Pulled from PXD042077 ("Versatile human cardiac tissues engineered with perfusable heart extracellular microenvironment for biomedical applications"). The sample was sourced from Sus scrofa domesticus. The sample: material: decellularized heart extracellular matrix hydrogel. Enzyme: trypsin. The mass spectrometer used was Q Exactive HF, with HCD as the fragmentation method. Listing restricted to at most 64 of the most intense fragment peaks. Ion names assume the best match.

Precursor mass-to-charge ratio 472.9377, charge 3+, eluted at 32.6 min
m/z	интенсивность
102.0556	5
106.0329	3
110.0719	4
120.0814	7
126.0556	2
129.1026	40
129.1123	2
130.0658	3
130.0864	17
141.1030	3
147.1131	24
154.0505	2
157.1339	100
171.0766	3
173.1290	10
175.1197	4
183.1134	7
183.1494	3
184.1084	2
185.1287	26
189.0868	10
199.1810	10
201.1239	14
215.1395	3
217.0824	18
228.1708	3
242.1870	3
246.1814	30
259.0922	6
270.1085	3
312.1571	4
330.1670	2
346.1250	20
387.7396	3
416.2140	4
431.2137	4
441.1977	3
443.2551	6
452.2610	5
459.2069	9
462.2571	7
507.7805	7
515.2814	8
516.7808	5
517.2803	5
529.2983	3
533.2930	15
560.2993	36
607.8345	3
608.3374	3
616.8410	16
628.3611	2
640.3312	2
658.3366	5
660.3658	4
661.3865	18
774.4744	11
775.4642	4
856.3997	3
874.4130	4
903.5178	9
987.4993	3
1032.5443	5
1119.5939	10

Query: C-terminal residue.
It is lysine (K).

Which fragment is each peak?
102.0556 immonium E
129.1026 y(1)-H2O
130.0864 y(1)-NH3
147.1131 y(1)
157.1339 a(2)
173.1290 int IS-CO
183.1134 int IS-H2O
185.1287 b(2)
189.0868 int SE-CO
201.1239 int IS
217.0824 int SE
228.1708 y(2)-H2O
242.1870 int IK
246.1814 y(2)
259.0922 int EE
312.1571 int ISE-H2O
330.1670 int ISE
346.1250 int SEE
387.7396 y(7)++
416.2140 int KASE
443.2551 y(8)-H2O++
452.2610 y(8)++
459.2069 int ISEE
462.2571 y(4)
507.7805 y(9)-H2O++
515.2814 y(5)-H2O
516.7808 y(9)++
517.2803 y(9)++ M+1
533.2930 y(5)
560.2993 y(10)++
607.8345 y(11)-H2O++
608.3374 y(11)-H2O++ M+1
616.8410 y(11)++
661.3865 y(6)
774.4744 y(7)
903.5178 y(8)
1119.5939 y(10)

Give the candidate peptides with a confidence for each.
* ALISEEIKASEVK (99%)

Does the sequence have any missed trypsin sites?
No cut occurred after K8, so the count is 1.

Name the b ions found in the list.
b2.

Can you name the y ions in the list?
y1, y2, y4, y5, y6, y7, y8, y9, y10 and y11.

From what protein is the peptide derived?
Titin (A0A480SN35), residues 27766 to 27778; the same sequence is also encoded elsewhere (other genes: 18).